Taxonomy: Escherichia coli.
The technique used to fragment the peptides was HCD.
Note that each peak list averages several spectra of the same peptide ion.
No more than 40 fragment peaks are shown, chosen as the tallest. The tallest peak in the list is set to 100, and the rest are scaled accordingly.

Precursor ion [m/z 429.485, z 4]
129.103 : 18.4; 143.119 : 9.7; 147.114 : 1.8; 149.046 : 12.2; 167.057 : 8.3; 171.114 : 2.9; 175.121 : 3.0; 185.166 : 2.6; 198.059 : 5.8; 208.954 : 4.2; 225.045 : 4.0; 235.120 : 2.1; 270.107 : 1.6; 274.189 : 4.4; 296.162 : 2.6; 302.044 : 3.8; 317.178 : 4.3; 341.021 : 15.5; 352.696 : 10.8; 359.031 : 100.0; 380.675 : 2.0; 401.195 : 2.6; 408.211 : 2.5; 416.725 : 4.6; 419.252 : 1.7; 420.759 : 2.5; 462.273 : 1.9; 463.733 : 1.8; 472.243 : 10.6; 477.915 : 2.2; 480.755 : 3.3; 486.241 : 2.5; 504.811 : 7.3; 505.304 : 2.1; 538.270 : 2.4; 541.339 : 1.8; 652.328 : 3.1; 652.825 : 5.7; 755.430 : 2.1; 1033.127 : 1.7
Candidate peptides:
1. GLIKEVDQQASTGGRR (high)
Chemical formula: C70H123N25O25
Calculated monoisotopic mass: 1713.9122 Da
Matched intensity: 22%
Backbone bonds with an ion: 10 of 15
Fragment annotation: a2 143.119, b2 171.114, y1 175.121, y6++ 317.178, y7++ 352.696, y8-NH3++ 408.211, y8++ 416.725, y9-NH3++ 472.243, y13+++ 477.915, y9++ 480.755, y10++ 538.270, b5 541.339, y12++ 652.328, b7 755.430